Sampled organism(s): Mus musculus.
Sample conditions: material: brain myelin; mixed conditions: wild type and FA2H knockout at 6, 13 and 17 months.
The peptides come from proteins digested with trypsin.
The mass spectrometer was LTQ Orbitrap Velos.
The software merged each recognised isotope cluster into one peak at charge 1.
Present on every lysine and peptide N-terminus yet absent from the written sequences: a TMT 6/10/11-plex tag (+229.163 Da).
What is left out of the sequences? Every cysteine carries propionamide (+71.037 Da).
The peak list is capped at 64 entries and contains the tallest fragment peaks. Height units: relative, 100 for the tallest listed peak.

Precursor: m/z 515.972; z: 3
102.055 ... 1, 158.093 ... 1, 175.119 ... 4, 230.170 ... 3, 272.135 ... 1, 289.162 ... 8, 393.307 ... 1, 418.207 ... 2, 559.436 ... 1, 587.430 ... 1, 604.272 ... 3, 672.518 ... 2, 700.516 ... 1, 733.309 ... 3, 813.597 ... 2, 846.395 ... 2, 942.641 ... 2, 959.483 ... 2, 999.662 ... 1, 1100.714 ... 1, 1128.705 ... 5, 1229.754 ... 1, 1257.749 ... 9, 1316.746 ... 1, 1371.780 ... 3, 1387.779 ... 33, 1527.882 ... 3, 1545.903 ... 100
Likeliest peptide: KLLEGEENR (confidence 0.99)
Mods: only the fixed ones; Formula: C61[13C]8H118N16[15N]2O21; Monoisotopic mass: 1544.8928 Da; Precursor neutral mass: 1544.894 Da
Ion assignments: {"imm(E)": 102.055, "y1-NH3": 158.093, "y1": 175.119, "tag ion": 230.170, "y2-NH3": 272.135, "y2": 289.162, "y3": 418.207, "a1": 559.436, "b1": 587.430, "y5": 604.272, "a2": 672.518, "b2": 700.516, "y6": 733.309, "b3": 813.597, "y7": 846.395, "b4": 942.641, "y8": 959.483, "b5": 999.662, "a6": 1100.714, "b6": 1128.705, "a7": 1229.754, "b7": 1257.749, "b8": 1371.780, "prec": 1545.903}